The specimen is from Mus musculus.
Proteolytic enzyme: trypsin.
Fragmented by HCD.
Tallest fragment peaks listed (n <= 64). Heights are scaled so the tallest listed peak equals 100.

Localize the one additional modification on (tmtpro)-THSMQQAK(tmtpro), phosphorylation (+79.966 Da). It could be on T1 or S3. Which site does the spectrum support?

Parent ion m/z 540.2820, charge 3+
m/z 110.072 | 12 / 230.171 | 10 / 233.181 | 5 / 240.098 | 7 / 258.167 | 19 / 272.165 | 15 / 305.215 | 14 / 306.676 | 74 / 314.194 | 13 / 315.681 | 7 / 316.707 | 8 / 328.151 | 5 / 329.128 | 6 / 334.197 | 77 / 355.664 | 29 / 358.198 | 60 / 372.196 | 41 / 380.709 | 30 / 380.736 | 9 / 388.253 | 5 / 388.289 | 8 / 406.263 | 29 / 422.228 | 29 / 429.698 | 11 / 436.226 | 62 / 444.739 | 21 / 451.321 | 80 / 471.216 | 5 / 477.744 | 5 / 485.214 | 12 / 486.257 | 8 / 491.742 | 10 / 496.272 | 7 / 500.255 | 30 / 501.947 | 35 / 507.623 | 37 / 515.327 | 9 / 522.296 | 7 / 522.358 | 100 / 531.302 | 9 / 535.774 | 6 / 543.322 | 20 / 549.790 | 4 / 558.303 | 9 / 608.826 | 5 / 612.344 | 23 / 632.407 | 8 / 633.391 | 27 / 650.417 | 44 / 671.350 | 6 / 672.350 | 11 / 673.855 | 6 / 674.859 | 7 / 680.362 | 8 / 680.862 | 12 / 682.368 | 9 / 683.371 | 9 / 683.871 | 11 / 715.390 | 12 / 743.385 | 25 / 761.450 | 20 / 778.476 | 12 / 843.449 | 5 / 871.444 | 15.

The signal assigned to b2++ at 272.165, b1 at 406.263 and b2 at 543.322 is compatible with S3 and not with T1. Site: S3. Peptide: (tmtpro)-THS(ph)MQQAK(tmtpro).

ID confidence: near certain
Annotation: y1 451.321 | y2 522.358 | y3 650.417 | y4 778.476 | b1 406.263 | b2 543.322 | b2++ 272.165 | b3++ 355.664 | b5++ 485.214 | y3-H2O 632.407 | y3-NH3 633.391 | y4-NH3 761.450 | y7-H3PO4++ 558.303 | b3-H3PO4 612.344 | b3-H3PO4++ 306.676 | b4-H3PO4 743.385 | b4-H3PO4++ 372.196 | b5-H3PO4 871.444 | b5-H3PO4++ 436.226 | b6-H3PO4++ 500.255 | b7-H3PO4++ 535.774 | a2 515.327 | precursor-H3PO4+++ 507.623 | imm. H 110.072 | tag ion 305.215